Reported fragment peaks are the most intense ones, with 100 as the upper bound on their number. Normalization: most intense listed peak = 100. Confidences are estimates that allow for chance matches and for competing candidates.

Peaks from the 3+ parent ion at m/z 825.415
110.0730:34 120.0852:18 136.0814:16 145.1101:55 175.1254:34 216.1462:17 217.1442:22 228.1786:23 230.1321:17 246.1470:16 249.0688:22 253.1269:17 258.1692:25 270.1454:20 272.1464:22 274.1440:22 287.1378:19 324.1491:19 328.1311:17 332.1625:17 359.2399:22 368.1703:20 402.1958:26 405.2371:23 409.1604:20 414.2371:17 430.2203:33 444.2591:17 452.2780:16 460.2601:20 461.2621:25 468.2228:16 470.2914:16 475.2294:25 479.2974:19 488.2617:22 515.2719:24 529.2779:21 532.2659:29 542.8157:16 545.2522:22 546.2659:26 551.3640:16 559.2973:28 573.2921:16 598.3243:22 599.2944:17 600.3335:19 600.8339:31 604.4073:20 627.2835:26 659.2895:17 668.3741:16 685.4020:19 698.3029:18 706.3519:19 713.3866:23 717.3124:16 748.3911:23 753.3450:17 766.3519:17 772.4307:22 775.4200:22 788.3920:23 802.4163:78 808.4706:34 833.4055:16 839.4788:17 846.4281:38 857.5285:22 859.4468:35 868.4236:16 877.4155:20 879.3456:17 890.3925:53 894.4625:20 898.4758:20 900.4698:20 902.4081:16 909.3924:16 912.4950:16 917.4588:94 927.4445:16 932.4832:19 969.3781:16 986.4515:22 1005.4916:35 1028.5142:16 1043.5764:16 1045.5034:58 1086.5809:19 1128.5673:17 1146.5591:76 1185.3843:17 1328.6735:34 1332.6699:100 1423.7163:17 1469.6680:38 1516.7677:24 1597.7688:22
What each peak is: y3 359.24; y8 846.43; y9 917.46; y11 1146.56; y12 1332.67; y14 1597.77; b1 216.15; b3 460.26; b11 1328.67; y10-NH3 1028.51; y11-H2O 1128.57; b5-H2O 600.33; b7-H2O 788.39; b8-H2O 859.45; b12-H2O^2 706.35; int(PFS) 332.16; H immonium 110.07; tag ion 145.11
Sequence: (itraq4)-APFSASTAQHWTQAASEEAALR
P(correct): 0.90
Chemical formula: C105[13C]3H164N31[15N]O35
Calculated monoisotopic mass: 2473.2108 Da
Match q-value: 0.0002
Protein match: Roadblock/LC7 domain-containing protein (DN052_09240, A0A2W1K2C4)
Position in protein: 47-68
Organism: Acidithiobacillus ferrooxidans
Neutral mass: 2473.223 Da

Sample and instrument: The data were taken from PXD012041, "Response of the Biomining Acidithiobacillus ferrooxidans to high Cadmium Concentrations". Biological source: Acidithiobacillus ferrooxidans ATCC 53993. Protease used: trypsin. Acquisition was done on TripleTOF 5600.